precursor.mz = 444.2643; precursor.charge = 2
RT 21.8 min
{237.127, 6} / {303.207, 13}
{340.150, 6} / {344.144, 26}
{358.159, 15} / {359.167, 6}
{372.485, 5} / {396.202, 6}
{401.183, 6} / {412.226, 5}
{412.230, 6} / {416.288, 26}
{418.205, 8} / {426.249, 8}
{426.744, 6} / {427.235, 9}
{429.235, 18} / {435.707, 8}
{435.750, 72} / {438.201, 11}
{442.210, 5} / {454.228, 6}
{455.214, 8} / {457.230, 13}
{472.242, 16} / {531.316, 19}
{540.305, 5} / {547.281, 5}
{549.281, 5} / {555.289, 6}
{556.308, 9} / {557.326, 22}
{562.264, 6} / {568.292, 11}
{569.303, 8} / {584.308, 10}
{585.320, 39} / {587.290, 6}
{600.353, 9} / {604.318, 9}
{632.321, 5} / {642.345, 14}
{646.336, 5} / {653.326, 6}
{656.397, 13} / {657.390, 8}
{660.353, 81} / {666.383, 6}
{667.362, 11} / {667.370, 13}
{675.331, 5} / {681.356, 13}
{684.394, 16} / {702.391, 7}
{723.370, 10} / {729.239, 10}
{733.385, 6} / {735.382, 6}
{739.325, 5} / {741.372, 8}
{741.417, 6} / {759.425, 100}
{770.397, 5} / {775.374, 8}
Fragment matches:
303.21,y3 +VGK
416.29,y4 +I
531.32,y5 +D
660.35,y6 +E
759.43,y7 +V
472.24,b4
585.32,b5 +I
684.39,b6 +V
741.42,b7 +G
642.35,y6-18
454.23,b4-18
455.21,b4-17
666.38,b6-18
667.36,b6-17
656.40,a6
435.75,parent-17^2+
340.15,EDI-18 internal
344.14,VED internal
358.16,EDI internal
457.23,VEDI internal
Rank 1: KVEDIVGK
Probability correct: 99%
Mods: none
Precursor mass error: +1.9 ppm
Bonds covered: 7 of 7
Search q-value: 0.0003
Order not fixed by the main ion series: none

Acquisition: Species: Phocaeicola dorei CL02T00C15. Recorded for this sample: strain: CL02T00C15; medium: SAB+ broth. Peptides were produced with trypsin as the protease. The data come from timsTOF Pro.